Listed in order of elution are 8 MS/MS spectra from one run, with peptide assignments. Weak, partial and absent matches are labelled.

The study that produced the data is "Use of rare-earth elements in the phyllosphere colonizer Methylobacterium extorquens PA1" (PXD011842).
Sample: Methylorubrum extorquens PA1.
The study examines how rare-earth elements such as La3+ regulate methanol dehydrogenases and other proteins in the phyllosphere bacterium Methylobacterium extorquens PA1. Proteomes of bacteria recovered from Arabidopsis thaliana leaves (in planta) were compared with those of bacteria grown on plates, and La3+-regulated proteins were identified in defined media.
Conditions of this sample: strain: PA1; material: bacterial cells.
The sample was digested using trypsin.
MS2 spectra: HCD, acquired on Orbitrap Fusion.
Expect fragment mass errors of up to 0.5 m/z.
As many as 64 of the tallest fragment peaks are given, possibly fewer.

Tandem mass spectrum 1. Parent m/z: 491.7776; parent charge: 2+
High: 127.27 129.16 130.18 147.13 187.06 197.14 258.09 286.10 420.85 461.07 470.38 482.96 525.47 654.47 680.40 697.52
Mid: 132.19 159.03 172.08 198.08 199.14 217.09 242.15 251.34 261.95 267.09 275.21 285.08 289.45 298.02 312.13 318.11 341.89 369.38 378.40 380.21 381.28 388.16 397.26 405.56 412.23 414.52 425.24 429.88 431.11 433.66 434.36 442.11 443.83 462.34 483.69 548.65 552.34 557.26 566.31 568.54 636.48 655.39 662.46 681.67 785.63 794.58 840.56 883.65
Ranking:
* [Carbamyl]-VWEHIKK	0.70
* VWEHIK[Carbamyl]K	0.15
The peaks do not settle the modification site.
Species: Methylorubrum extorquens
Marked peaks, taking the likeliest candidate: y1-H2O = 129.16, y1 = 147.13, imm W = 159.03, y2 = 275.21, y3 = 388.16, y6 2+ = 420.85, parent-H2O 2+ = 482.96, y4 = 525.47, y5-H2O = 636.48, y5 = 654.47, y5 M+1 = 655.39, y6 = 840.56

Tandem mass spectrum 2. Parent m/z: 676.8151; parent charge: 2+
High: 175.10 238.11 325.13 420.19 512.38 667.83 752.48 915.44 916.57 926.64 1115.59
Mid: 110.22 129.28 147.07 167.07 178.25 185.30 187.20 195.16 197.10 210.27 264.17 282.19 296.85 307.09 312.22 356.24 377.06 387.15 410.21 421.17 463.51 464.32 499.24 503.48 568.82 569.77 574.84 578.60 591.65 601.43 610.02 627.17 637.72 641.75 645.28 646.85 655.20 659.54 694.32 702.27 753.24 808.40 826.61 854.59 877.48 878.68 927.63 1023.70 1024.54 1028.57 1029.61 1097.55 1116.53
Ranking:
* [Carbamyl]-GHSLYTYTPDR	0.85
Mods: carbamylation on the N-terminus; Intensity explained: 46%; Species: Methylorubrum extorquens
Marked peaks: imm H = 110.22, y1 = 175.10, b2 = 238.11, b3-H2O = 307.09, b3 = 325.13, y3 = 387.15, a4 = 410.21, b4-H2O = 420.19, b4-H2O M+1 = 421.17, b5 = 601.43, parent-H2O 2+ = 667.83, b6 = 702.27, y6 = 752.48, y7 = 915.44, y7 M+1 = 916.57, y8 = 1028.57, y8 M+1 = 1029.61, y9-H2O = 1097.55, y9 = 1115.59, y9 M+1 = 1116.53

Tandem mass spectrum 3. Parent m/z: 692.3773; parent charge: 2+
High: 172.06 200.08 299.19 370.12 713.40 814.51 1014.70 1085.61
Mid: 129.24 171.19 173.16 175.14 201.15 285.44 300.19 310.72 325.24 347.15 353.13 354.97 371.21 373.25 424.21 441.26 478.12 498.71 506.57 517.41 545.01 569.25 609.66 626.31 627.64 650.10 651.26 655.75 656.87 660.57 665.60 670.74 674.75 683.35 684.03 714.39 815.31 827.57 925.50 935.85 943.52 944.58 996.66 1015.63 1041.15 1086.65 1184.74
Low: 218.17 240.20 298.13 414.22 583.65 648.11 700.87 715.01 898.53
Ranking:
* [Carbamidomethyl]-AAVAAETPVGLEAK	0.50
Marked peaks: a2 = 172.06, b2 = 200.08, y2 = 218.17, b3 = 299.19, y3 = 347.15, b4 = 370.12, b4 M+1 = 371.21, b5-NH3 = 424.21, b5 = 441.26, y5 = 517.41, parent-H2O 2+ = 683.35, y7 = 713.40, y7 M+1 = 714.39, y8 = 814.51, y9-H2O = 925.50, y9 = 943.52, y9 M+1 = 944.58, y10-H2O = 996.66, y10 = 1014.70, y10 M+1 = 1015.63, y11 = 1085.61, y11 M+1 = 1086.65, y12 = 1184.74

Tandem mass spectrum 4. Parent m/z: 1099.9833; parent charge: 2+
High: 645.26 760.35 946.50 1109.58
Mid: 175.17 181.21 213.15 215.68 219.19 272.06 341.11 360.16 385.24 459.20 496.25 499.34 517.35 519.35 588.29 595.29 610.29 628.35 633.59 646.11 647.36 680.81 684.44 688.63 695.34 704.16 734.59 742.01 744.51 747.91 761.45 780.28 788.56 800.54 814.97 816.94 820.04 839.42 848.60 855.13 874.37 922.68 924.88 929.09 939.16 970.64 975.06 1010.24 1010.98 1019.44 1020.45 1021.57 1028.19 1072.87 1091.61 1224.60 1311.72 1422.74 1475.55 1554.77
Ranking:
* TSTLNQDQSDYWN[Deamidated]GEVGQR	0.98
Mods: deamidation on N13; Intensity explained: 45%
Marked peaks: y1 = 175.17, b3-H2O = 272.06, y3 = 360.16, b4-H2O = 385.24, y4 = 459.20, b5-H2O = 499.34, b5 = 517.35, y5 = 588.29, b6-NH3 or y6-NH3 = 628.35, y6 or b6 = 645.26, y7 or b7 = 760.35, y8 = 946.50, y9 = 1109.58, y10 = 1224.60, y11 = 1311.72, y13 or b13 = 1554.77

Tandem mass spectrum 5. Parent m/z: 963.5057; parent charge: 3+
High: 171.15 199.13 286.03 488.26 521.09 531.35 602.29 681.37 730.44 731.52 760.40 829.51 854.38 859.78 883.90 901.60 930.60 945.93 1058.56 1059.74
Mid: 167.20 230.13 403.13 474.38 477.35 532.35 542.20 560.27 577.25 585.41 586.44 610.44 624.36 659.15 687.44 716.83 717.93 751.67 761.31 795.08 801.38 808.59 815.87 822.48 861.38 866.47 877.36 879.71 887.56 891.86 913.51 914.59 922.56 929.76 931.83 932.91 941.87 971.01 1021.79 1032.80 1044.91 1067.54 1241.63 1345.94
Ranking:
* VVSPDTFERPIYAGNAIQTVQAGAGK[Carbamyl]R	0.85
Mods: carbamylation on K26; Intensity explained: 42%; Species: Methylorubrum extorquens
Marked peaks: a2 = 171.15, b2 = 199.13, y3 = 403.13, y4 = 474.38, y5 = 531.35, y5 M+1 = 532.35, y6-NH3 = 585.41, y6 = 602.29, y7 = 730.44, y7 M+1 = 731.52, y8 = 829.51, b16 2+ = 859.78, y9-NH3 = 913.51, y9-NH3 M+1 = 914.59, y18 2+ = 929.76, y9 = 930.60, b18-H2O 2+ = 971.01, y10 = 1058.56, b11 = 1241.63, y25 2+ = 1345.94

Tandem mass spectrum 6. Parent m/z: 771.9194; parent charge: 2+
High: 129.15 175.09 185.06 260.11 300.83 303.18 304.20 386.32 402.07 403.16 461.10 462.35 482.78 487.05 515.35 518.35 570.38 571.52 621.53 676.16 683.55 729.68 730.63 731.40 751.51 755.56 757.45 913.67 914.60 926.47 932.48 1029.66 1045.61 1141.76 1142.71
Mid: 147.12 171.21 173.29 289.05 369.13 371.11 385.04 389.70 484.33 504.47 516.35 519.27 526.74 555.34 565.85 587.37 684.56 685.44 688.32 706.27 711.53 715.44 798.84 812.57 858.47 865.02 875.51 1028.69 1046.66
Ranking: unidentified

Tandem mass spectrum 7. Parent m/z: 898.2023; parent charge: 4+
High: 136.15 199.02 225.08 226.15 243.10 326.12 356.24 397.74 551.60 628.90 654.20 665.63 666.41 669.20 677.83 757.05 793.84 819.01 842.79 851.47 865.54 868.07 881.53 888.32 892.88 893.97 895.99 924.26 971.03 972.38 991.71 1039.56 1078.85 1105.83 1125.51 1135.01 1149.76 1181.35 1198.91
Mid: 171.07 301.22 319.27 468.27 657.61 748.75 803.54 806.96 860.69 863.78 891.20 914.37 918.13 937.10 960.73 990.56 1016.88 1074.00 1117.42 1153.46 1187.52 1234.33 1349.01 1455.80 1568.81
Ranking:
* QNLPDLVLGNEEGNDFVVEN[Deamidated]KDIELEAGKAYR	0.65
* QNLPDLVLGNEEGNDFVVENKDIELEAGKAYR at M+1	0.15
Either deamidation, or the instrument picked a heavier isotope.
Marked peaks, taking the likeliest candidate: imm Y = 136.15, b2-H2O = 225.08, b2-NH3 = 226.15, b2 = 243.10, b3 = 356.24, y7 2+ = 397.74, y6 = 665.63, y20 3+ = 757.05, y14 2+ = 819.01, y22 3+ = 842.79, a8 = 865.54, parent-H2O 4+ = 893.97, y16 2+ = 918.13, y17 2+ = 991.71, y19 2+ = 1105.83, y20 2+ = 1135.01, y10 = 1149.76, y21 2+ = 1198.91, y24 2+ = 1349.01

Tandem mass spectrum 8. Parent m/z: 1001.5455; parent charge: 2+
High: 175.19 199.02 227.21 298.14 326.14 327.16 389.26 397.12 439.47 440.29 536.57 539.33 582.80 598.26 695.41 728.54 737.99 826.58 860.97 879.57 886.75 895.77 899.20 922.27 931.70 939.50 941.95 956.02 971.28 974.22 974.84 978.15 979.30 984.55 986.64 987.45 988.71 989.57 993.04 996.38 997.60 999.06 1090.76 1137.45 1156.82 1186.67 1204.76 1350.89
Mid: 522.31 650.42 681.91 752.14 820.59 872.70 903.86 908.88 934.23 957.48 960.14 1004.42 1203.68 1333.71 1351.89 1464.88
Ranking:
* [Carbamyl]-VAPEVIFNTGPGQIFTIR	0.45
Marked peaks: y1 = 175.19, y3 = 389.26, y4 = 536.57, b5 = 539.33, y8 = 931.70, a9 = 986.64, y9 = 988.71, y9 M+1 = 989.57, y11-NH3 = 1186.67, y11 = 1203.68, y12-NH3 = 1333.71, y12 = 1350.89, y12 M+1 = 1351.89